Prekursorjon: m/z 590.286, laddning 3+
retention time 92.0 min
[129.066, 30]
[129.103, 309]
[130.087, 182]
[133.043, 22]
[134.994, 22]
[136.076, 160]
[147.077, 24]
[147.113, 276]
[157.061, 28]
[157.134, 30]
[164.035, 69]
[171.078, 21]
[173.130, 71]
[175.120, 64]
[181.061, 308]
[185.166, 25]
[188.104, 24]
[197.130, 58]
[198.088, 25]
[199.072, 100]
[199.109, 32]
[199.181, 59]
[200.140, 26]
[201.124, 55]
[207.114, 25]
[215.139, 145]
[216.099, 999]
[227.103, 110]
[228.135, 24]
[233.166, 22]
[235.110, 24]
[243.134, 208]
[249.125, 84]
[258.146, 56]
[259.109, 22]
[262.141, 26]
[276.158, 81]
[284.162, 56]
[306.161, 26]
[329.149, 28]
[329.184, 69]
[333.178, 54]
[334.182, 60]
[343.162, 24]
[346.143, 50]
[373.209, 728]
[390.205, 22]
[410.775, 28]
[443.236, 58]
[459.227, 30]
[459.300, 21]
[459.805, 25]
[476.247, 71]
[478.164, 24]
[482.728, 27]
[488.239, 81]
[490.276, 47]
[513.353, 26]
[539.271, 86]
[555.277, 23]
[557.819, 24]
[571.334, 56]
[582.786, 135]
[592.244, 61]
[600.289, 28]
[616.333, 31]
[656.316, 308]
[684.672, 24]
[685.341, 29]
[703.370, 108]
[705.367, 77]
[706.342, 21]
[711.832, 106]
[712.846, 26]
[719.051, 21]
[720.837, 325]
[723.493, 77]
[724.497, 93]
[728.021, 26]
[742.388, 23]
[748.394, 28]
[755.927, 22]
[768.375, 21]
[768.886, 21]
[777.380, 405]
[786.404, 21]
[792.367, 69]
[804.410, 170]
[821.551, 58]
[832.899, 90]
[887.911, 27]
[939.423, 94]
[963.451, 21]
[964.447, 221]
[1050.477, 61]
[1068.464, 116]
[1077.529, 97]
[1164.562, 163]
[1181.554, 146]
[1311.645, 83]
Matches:
  SQIEFSLC[Carbamidomethyl]TSKDPEK | confident, 99%
Modifications: carbamidomethylation on C8
Elemental formula: C75H121N19O28S
Species: Mus musculus
Precursor neutral mass: 1767.836 Da
Stretches of unproven order: S1-Q2
Fragment ions:
y1-H2O 129.103
y1-NH3 130.087
immonium C(cam) 133.043
y1 147.113
internal-SL-CO 173.130
a2 188.104
b2-H2O 198.088
b2-NH3 199.072
internal-PE-CO 199.109
internal-SL 201.124
internal-FS-CO 207.114
internal-IE-CO 215.139
b2 216.099
internal-PE 227.103
internal-FS 235.110
internal-IE 243.134
y2-H2O 258.146
y2 276.158
b3 329.184
y3 373.209
internal-IEF 390.205
y8 2+ 482.728
y4 488.239
y9 2+ 539.271
y10 2+ 582.786
y5 616.333
y11 2+ 656.316
y6 703.370
y12-H2O 2+ 711.832
y12 2+ 720.837
y13-H2O 2+ 768.375
y13 2+ 777.380
y7-H2O 786.404
y7 804.410
y14-NH3 2+ 832.899
y8 964.447
y9 1077.529
y10 1164.562
y11 1311.645

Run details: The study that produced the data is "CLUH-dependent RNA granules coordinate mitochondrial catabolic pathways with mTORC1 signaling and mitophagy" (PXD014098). Sample from Mus musculus. Conditions of this sample: material: primary hepatocytes; genotype: liver-specific Cluh knockout. Proteolytic enzyme: trypsin. For these measurements the instrument was Q Exactive and fragmentation was done by HCD.